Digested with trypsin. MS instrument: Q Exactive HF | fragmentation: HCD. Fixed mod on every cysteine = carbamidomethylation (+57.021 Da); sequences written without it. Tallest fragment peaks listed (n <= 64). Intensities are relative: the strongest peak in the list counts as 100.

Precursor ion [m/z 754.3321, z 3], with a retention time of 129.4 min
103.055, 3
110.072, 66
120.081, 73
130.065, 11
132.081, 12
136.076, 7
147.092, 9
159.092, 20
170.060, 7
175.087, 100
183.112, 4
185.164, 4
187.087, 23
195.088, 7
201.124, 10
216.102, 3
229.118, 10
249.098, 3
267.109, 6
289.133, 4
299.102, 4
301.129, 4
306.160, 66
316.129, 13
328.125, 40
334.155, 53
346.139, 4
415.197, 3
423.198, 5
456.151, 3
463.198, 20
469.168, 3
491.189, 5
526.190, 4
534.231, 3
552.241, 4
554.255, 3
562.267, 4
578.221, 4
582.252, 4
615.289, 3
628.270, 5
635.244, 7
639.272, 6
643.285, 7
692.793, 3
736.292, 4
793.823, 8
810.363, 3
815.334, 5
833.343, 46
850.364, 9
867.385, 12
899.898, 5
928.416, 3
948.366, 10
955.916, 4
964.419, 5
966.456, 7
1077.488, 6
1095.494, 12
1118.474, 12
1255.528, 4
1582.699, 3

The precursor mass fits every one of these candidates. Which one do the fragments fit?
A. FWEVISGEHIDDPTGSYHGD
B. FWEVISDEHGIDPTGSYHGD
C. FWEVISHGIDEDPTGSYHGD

B, sequence FWEVISDEHGIDPTGSYHGD. Count of matched b and y ions: 14 for A, 18 for B and 14 for C.

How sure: 99%
Ion assignments:
110.072  imm. H
120.081  imm. F
136.076  imm. Y
159.092  imm. W
183.112  int IS-H2O
195.088  int HG
201.124  int IS
229.118  int EV
249.098  int EH-H2O
267.109  int EH
301.129  int YH
306.160  a2
316.129  int WE
328.125  y3
334.155  b2
415.197  int WEV
423.198  int HGID
463.198  b3
469.168  int SDEH
491.189  y4
562.267  b4
578.221  y5
628.270  y12^2
635.244  y6
643.285  y18^3
692.793  y13^2
736.292  y7
793.823  y15^2
815.334  y8-H2O
833.343  y8
850.364  y16^2
899.898  y17^2
948.366  y9
964.419  y18^2
1118.474  y11
1255.528  y12